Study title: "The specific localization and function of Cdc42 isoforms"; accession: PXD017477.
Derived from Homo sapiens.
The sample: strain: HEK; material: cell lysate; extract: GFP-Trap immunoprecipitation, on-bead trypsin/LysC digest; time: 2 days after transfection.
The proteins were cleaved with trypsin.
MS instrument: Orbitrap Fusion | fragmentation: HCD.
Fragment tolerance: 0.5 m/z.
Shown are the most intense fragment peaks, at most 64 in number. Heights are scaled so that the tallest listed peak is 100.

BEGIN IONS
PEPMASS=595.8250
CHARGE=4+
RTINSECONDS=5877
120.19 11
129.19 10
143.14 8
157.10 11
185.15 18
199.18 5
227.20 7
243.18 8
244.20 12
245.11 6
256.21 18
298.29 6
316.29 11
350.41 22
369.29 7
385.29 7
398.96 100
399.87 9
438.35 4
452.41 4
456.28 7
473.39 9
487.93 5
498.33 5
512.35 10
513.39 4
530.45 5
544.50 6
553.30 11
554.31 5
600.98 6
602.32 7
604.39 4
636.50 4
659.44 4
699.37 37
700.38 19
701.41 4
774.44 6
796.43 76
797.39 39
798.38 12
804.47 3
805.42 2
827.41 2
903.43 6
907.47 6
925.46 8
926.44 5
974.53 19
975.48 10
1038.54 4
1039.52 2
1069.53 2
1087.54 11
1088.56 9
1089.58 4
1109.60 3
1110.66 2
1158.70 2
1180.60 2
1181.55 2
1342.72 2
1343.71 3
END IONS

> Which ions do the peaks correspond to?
{"244.20": "y2 +PK", "473.39": "y4 +TQ", "602.32": "y5 +E", "699.37": "y6 +P", "350.41": "y6^2+", "796.43": "y7 +P", "398.96": "y7^2+", "925.46": "y8 +E", "1038.54": "y9 +L", "1109.60": "y10 +A", "1180.60": "y11 +A", "512.35": "b5", "659.44": "b6 +F", "774.44": "b7 +D", "903.43": "b8 +E", "452.41": "b8^2+", "974.53": "b9 +A", "487.93": "b9^2+", "1087.54": "b10 +I", "544.50": "b10^2+", "600.98": "b11^2+ +L", "636.50": "b12^2+ +A", "1342.72": "b13 +A", "129.19": "y1-18", "227.20": "y2-17", "456.28": "y4-17", "907.47": "y8-18", "143.14": "a2", "385.29": "a4", "120.19": "Imm-F", "513.39": "b5 isotope", "700.38": "y6 isotope", "797.39": "y7 isotope", "926.44": "y8 isotope", "975.48": "b9 isotope", "1039.52": "y9 isotope", "1088.56": "b10 isotope", "1110.66": "y10 isotope", "1181.55": "y11 isotope"}

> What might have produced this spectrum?
GLKNVFDEAILAALEPPETQPK
Confidence: 0.99

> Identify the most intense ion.
It is y7^2+ at m/z 398.96: the last 7 residues (PPETQPK), charge 2+.

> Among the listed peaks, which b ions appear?
b5, b6, b7, b8, b9, b10, b11, b12 and b13.

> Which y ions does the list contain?
y2, y4, y5, y6, y7, y8, y9, y10 and y11.